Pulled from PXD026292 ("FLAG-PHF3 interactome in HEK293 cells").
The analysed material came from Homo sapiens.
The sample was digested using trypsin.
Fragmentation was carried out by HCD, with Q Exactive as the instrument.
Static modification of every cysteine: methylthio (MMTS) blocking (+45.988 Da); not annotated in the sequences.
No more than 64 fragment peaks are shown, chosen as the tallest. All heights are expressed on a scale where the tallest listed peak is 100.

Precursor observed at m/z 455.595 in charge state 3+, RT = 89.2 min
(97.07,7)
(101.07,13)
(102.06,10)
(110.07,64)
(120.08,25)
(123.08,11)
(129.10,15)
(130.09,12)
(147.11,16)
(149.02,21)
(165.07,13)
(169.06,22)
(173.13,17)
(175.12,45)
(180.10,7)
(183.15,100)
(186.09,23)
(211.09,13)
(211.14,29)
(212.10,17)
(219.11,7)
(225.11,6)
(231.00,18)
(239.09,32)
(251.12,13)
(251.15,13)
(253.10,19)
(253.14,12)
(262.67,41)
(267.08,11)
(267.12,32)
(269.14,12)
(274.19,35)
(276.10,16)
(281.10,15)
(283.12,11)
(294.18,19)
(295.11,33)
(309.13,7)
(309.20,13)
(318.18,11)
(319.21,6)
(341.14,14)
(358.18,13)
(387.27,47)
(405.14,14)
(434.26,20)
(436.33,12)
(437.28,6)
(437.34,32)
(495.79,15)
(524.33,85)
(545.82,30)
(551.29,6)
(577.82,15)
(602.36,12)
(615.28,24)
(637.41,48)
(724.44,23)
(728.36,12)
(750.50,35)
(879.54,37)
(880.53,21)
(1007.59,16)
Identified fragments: y1 +R = 175.12, y2 +V = 274.19, y3 +I = 387.27, y4 +H = 524.33, y4^2+ = 262.67, y5 +L = 637.41, y5^2+ = 319.21, y6 +L = 750.50, y7 +E = 879.54, y8 +Q = 1007.59, y9^2+ +M[Oxidation] = 577.82, b2 +PI = 211.14, b3 +M[Oxidation] = 358.18, b5 +QE = 615.28, b6 +L = 728.36, y8-NH3^2+ = 495.79, y9-CH4SO^2+ = 545.82, b3-CH4SO = 294.18, a2 = 183.15, precursor-CH4SO^3+ = 434.26, int. LH = 251.15, int. M[Oxidation]Q = 276.10, int. M[Oxidation]QE = 405.14, imm. Q = 101.07, imm. E = 102.06, imm. H = 110.07
ID: PIM[Oxidation]QELLHIVR, 0.99
Theoretical neutral mass: 1363.7646 Da; Cleavages seen: 9 of 10; Taxon: Homo sapiens; Measured neutral mass: 1363.763 Da; Order not fixed by the main ion series: P1-I2